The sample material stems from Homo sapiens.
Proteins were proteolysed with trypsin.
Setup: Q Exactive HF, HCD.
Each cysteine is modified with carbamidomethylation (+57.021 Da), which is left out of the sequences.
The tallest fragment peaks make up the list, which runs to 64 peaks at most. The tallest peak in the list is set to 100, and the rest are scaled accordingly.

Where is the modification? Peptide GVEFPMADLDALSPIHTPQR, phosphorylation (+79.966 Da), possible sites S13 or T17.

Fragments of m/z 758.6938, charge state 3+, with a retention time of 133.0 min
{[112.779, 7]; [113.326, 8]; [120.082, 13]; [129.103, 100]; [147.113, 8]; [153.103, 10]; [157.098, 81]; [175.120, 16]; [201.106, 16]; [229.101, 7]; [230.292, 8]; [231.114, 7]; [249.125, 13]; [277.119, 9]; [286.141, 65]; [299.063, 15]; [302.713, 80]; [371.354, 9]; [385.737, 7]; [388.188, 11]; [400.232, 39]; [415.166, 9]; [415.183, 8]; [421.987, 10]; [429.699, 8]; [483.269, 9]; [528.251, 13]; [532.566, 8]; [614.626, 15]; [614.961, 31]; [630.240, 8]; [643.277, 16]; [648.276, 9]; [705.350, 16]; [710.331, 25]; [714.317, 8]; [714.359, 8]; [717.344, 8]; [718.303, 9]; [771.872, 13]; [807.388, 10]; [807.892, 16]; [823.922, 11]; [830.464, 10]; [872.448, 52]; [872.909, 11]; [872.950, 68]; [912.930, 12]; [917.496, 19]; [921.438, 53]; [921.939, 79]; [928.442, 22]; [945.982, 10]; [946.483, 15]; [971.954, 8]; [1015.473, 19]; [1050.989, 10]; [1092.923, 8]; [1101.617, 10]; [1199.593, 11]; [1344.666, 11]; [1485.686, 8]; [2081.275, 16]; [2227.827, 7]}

The modification resides on T17; written in full, GVEFPMADLDALSPIHT[Phospho]PQR. T17 fits y(5) at 718.303 and y(7) at 928.442; the alternative, S13, fails to.

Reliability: near certain, 99%
Fragment matches: 175.12: y(1), 400.23: y(3), 718.30: y(5), 928.44: y(7), 1015.47: y(8), 1199.59: y(10), 714.36: y(12)++, 771.87: y(13)++, 807.39: y(14)++, 872.91: y(15)++, 921.44: y(16)++, 157.10: b(2), 286.14: b(3), 483.27: y(4)-H3PO4, 830.46: y(7)-H3PO4, 917.50: y(8)-H3PO4, 1101.62: y(10)-H3PO4, 705.35: y(12)-H2O++, 823.92: y(15)-H3PO4++, 872.45: y(16)-H3PO4++, 912.93: y(16)-NH3++, 945.98: y(17)-H3PO4++, 1050.99: y(18)-NH3++, 129.10: a(2), 201.11: internal PM-CO, 229.10: internal PM, 249.13: internal EF-CO, 277.12: internal EF, 415.17: internal PMAD, 415.18: internal ADLD, 528.25: internal PMADL, 643.28: internal PMADLD, 120.08: immonium F, 807.89: y(14)++ 13C, 872.95: y(16)-H3PO4++ 13C, 921.94: y(16)++ 13C, 946.48: y(17)-H3PO4++ 13C